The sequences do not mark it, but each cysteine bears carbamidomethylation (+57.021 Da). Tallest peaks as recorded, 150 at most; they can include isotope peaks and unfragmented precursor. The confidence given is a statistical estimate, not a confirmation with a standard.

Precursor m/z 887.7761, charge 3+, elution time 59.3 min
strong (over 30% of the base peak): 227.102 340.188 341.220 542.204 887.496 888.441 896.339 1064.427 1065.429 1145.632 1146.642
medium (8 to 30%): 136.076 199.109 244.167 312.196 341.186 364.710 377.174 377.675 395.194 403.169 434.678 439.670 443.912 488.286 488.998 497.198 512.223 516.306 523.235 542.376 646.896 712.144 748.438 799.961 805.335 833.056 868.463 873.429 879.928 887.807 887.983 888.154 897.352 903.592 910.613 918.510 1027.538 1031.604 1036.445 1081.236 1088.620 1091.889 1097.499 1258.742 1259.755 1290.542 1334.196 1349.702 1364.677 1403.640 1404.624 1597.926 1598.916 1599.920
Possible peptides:
#1 [+42.0106]-THTCPPCPAPELLGGPSVFLFPPK (99%)
PTMs: acetylation on the N-terminus
Calculated mass: 2660.3131 Da
Share of listed intensity explained: 62%
Ion assignments:
y2: 244.167
y3: 341.220
y4: 488.286
y6: 748.438
y9: 1031.604
y9 2+: 516.306
y10: 1088.620
y11: 1145.632
y12: 1258.742
y15: 1597.926
b4: 542.204
b7: 896.339
b8 2+: 497.198
b9: 1064.427
b11: 1290.542
b12: 1403.640
b7-H2O 2+: 439.670
a9: 1036.445
PE-CO internal: 199.109
PE internal: 227.102
PEL internal: 340.188
GPSV internal: 341.186
PAPE internal: 395.194
PPCPA internal: 523.235
b9 isotope: 1065.429
y11 isotope: 1146.642
y12 isotope: 1259.755
y15 isotope: 1598.916
y15 2nd isotope: 1599.920

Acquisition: The sample comes from Homo sapiens. enzyme=trypsin. The peptide ions were fragmented by HCD.